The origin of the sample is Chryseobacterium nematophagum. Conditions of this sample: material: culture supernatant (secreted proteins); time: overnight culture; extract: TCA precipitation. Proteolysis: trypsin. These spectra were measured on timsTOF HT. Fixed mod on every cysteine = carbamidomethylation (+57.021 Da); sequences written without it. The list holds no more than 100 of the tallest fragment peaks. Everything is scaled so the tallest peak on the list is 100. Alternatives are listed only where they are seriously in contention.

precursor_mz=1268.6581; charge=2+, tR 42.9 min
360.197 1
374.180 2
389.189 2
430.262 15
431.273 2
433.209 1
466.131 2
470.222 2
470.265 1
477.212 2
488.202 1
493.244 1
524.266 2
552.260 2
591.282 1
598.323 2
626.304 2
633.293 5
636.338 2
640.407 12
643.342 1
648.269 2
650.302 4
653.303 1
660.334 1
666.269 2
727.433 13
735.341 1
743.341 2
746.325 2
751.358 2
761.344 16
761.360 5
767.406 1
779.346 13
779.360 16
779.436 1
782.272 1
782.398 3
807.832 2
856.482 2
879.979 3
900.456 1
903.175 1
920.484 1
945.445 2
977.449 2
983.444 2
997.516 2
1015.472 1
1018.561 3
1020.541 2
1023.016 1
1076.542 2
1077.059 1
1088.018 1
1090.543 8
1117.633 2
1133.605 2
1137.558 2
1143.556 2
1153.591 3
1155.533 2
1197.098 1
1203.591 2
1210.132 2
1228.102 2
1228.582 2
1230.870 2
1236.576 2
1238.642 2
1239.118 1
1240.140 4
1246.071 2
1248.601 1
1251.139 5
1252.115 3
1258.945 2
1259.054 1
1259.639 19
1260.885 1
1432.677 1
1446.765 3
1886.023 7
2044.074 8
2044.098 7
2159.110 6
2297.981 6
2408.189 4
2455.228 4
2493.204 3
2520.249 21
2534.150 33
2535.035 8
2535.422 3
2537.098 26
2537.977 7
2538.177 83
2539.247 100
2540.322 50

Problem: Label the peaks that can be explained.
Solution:
y4	430.26
y6 +PI	640.41
y7 +S	727.43
y9 +YQ	1018.56
y10 +V	1117.63
y13 +NSQ	1446.77
y17	1886.02
y19 +GT	2044.07
y20 +D	2159.11
b7	779.36
b9 +PT	977.45
b10 +I	1090.54
b3-H2O	360.20
b6-H2O	633.29
b7-H2O	761.34
precursor-H2O(2+)	1259.64

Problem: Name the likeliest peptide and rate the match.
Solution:
#1 YTIDGTQPTINSQVYQSPIPVSK (prob. 0.99)

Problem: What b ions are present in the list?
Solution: b7, b9 and b10.

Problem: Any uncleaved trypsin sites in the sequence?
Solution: Zero missed sites.

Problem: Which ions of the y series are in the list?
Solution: y4, y6, y7, y9, y10, y13, y17, y19 and y20.